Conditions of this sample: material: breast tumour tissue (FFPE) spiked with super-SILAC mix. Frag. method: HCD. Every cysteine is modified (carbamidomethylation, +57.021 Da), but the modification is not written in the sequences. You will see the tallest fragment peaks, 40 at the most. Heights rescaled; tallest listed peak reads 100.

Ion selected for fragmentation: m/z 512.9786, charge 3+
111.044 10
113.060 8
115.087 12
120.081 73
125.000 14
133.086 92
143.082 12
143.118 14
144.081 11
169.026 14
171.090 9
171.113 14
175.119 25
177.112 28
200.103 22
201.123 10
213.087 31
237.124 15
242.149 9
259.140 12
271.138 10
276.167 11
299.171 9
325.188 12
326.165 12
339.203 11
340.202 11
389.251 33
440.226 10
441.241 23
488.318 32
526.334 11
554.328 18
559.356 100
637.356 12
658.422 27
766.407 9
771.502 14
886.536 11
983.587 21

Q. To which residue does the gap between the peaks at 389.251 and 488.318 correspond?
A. Difference 99.067, in line with valine (V) (residue mass 99.068).

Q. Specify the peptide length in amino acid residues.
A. Peptide length = 16 residues.

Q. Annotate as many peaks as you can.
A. 175.119 = y1, 276.167 = y2, 389.251 = y3, 488.318 = y4, 559.356 = y5, 658.422 = y6, 771.502 = y7, 886.536 = y8, 983.587 = y9, 143.082 = b2, 200.103 = b3, 271.138 = b4, 441.241 = b6, 554.328 = b7, 766.407 = b9, 259.140 = y2-NH3, 115.087 = a2, 526.334 = a7, 143.118 = int. LG-CO, 171.113 = int. LG, 213.087 = int. PD, 242.149 = int. GAL, 299.171 = int. GALG

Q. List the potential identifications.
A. AAGALGLPDLVAVLTR - 0.99

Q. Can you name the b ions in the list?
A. b2, b3, b4, b6, b7 and b9.